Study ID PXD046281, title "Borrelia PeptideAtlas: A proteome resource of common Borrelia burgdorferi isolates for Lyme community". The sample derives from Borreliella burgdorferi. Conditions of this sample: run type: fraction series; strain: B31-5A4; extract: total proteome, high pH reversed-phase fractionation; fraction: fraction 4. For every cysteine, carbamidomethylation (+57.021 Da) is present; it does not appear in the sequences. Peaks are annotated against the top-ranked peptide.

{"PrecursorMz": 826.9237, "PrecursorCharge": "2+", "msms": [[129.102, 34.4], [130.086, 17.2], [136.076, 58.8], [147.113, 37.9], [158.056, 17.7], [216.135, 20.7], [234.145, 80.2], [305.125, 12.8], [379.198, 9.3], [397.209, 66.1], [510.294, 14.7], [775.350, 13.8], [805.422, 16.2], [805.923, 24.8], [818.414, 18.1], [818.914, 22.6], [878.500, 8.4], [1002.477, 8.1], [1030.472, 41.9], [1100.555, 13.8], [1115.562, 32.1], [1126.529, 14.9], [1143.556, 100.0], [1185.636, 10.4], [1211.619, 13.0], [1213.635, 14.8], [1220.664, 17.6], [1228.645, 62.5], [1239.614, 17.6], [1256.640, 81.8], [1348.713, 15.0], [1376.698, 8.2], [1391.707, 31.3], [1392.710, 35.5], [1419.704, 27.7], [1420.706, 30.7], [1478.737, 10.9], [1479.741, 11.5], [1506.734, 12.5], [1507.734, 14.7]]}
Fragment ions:
- y1 +K, 147.113
- y2 +S, 234.145
- y3 +Y, 397.209
- y4 +I, 510.294
- y8, 878.500
- y11 +GER, 1220.664
- y12 +Q, 1348.713
- b2 +(+42.01)-N(+0.98)F, 305.125
- b6, 775.350
- b9 +PSA, 1030.472
- b10 +L, 1143.556
- b11 +I, 1256.640
- b12 +Y, 1419.704
- b13 +S, 1506.734
- y1-H2O, 129.102
- y1-NH3, 130.086
- y2-H2O, 216.135
- y3-H2O, 379.198
- y13-NH3, 1478.737
- b10-NH3, 1126.529
- b11-NH3, 1239.614
- a9, 1002.477
- a10, 1115.562
- a11, 1228.645
- a12, 1391.707
- precursor-NH3++, 818.414
- immonium Y, 136.076
- precursor-NH3++ isotope, 818.914
- a12 isotope, 1392.710
- b12 isotope, 1420.706
- y13-NH3 isotope, 1479.741
- b13 isotope, 1507.734
First choice: (+42.01)-N(+0.98)FQGERPSALIYSK
Estimated confidence: probable
Elemental formula: C74H113N19O24 | Monoisotopic mass: 1651.8206 Da | Error: +7.4 ppm | Intensity explained: 89% | Bond coverage: 8 of 13 | Measured neutral mass: 1651.833 Da | Order not fixed by the main ion series: N1-F2, G4-R6, P7-A9